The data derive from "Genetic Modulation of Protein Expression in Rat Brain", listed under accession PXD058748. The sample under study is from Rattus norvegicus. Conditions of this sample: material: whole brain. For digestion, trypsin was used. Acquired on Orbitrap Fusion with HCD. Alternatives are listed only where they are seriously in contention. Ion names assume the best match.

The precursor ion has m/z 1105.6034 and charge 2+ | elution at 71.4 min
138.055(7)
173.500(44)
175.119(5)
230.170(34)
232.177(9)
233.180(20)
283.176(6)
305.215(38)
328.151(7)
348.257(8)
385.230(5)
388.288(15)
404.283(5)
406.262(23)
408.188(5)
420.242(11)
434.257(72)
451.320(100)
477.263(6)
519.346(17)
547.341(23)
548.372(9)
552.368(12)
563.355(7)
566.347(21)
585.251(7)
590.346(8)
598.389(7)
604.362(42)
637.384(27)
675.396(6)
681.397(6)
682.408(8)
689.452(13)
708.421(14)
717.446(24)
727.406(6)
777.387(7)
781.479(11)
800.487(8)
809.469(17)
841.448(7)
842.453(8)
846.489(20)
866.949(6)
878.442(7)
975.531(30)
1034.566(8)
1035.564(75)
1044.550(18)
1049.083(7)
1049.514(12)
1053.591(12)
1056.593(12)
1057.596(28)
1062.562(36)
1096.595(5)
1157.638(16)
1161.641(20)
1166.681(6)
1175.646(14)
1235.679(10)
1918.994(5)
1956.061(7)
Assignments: 451.320 -> y1 | 566.347 -> y2 | 637.384 -> y3 | 708.421 -> y4 | 809.469 -> y5 | 1035.564 -> y7 | 1235.679 -> y9 | 434.257 -> b1 | 547.341 -> b2 | 604.362 -> b3 | 717.446 -> b4 | 846.489 -> b5 | 975.531 -> b6 | 1062.562 -> b7 | 1175.646 -> b8 | 1044.550 -> b7-H2O | 1157.638 -> b8-H2O | 406.262 -> a1 | 519.346 -> a2 | 689.452 -> a4 | 1034.566 -> a7 | 1096.595 -> prec-H2O²⁺ | 328.151 -> internal PET | 585.251 -> internal PETAAD | 305.215 -> cleaved tag
Top candidate: [TMTpro]-ELGIEESLPETAADK[TMTpro] 99%
Modifications: a TMTpro tag on the N-terminus and a TMTpro tag on K15; Calculated monoisotopic mass: 2209.1975 Da; Mass error: -2.4 ppm; From protein: Circadian locomoter output cycles protein kaput (Clock, A0A0G2K8N0); Species: Rattus norvegicus; Measured neutral mass: 2209.192 Da; Order not fixed by the main ion series: P9-E10